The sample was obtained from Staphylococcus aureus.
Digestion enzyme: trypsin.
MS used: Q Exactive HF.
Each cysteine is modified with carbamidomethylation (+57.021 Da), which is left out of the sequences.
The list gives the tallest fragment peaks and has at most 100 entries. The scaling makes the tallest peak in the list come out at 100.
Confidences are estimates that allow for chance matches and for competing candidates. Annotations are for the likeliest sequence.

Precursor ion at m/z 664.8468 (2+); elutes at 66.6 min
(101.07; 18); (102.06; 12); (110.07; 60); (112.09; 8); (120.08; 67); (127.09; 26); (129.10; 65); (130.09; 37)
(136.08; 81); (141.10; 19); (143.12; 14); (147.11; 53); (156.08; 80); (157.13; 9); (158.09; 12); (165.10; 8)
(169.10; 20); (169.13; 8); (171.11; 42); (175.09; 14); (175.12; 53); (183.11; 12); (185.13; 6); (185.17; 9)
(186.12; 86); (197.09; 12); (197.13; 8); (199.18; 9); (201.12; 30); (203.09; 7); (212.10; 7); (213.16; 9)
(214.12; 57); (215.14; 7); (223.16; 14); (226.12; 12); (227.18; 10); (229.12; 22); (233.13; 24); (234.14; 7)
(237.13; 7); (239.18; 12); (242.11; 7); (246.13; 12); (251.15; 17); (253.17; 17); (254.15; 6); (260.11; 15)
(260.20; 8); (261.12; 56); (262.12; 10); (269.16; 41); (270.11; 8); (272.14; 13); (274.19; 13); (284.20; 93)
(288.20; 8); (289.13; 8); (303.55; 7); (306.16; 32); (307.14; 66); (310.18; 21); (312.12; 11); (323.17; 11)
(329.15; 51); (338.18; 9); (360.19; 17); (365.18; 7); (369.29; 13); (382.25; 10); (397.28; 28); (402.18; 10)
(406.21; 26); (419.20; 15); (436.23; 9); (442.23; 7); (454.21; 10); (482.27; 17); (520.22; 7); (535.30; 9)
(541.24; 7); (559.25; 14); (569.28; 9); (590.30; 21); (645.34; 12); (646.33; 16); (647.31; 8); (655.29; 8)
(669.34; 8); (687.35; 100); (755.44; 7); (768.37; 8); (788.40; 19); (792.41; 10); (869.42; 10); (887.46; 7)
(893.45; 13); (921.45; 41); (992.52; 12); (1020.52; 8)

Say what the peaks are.
147.11	y1
234.14	y2
365.18	y3
590.30	y5
687.35	y6
788.40	y7
887.46	y8
214.12	b2
329.15	b3
442.23	b4
129.10	y1-H2O
130.09	y1-NH3
669.34	y6-H2O
197.09	b2-NH3
312.12	b3-NH3
186.12	a2
323.17	int. PPQ
454.21	int. PPQM
541.24	int. PPQMS
101.07	Q immonium

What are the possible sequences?
NVDIVTPPQMSK 99%

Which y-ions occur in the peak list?
y1, y2, y3, y5, y6, y7 and y8.